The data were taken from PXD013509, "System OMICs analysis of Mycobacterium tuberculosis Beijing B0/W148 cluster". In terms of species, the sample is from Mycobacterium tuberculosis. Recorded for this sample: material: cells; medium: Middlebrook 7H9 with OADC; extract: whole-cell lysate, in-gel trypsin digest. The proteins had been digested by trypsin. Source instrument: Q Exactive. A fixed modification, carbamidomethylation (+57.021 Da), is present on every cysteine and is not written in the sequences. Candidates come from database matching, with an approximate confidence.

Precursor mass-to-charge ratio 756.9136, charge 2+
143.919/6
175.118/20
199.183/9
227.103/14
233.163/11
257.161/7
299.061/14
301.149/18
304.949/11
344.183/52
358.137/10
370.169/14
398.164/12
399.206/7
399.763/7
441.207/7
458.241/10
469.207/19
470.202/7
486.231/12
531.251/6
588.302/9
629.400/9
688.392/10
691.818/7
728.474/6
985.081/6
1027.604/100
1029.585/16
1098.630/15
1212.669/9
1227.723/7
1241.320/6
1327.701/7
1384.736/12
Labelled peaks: 175.118: y1+ +R, 629.400: y5+, 728.474: y6+ +V, 1027.604: y9+ +PMA, 1098.630: y10+ +A, 1212.669: y11+ +N, 1327.701: y12+ +D, 1384.736: y13+ +G, 301.149: b3+ +KGD, 486.231: b5+ +NA, 257.161: y2-NH3+, 398.164: b4-NH3+, 469.207: b5-NH3+, 358.137: internal-GDNA, 399.206: internal-PMAV
Hits: {"KGDNAPMAVIELVR": "very high, 99%"}
Elemental formula: C65H113N19O20S
Backbone bonds with an ion: 8 of 13
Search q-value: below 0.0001
Source protein: Large ribosomal subunit protein bL17 (rplQ, P9WHD3)
Protein positions: 104-117
Protein's organism: Mycobacterium tuberculosis
Observed mass: 1511.813 Da
Order not fixed by the main ion series: P6-A8, I10-V13